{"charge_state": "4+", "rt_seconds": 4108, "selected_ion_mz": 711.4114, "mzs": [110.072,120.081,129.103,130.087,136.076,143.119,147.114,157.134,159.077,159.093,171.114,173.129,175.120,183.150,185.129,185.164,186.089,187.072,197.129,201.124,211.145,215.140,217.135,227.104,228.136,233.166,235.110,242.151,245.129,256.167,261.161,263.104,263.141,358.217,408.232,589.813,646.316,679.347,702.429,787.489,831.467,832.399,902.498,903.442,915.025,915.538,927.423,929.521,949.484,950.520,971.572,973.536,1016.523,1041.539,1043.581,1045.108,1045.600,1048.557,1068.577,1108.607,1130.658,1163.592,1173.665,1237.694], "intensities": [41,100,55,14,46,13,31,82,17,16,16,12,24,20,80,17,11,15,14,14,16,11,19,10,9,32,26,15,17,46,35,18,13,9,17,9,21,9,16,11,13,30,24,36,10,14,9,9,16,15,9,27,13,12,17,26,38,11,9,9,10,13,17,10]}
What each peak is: 120.081 is immonium F, 129.103 is y1-18, 130.087 is y1-17, 147.114 is y1, 157.134 is a2, 185.129 is b2, 242.151 is internal ALG, 256.167 is b3, 702.429 is y7, 831.467 is y8, 902.498 is y9, 915.025 is y18^2, 971.572 is y19^2, 973.536 is y10, 1045.108 is y20^2, 1045.600 is y20^2 M+1, 1173.665 is y12, 1237.694 is y25^2
Leading candidate: ALALGASGIFIGRPVVFSLAAEGEAGIKK
Assignment confidence: 0.90
PTMs: none | Formula: C131H216N34O36 | Theoretical neutral mass: 2841.6116 Da | Mass error: +1.7 ppm | Observed mass: 2841.616 Da

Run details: Enzyme: trypsin. MS2 fragmentation method: HCD.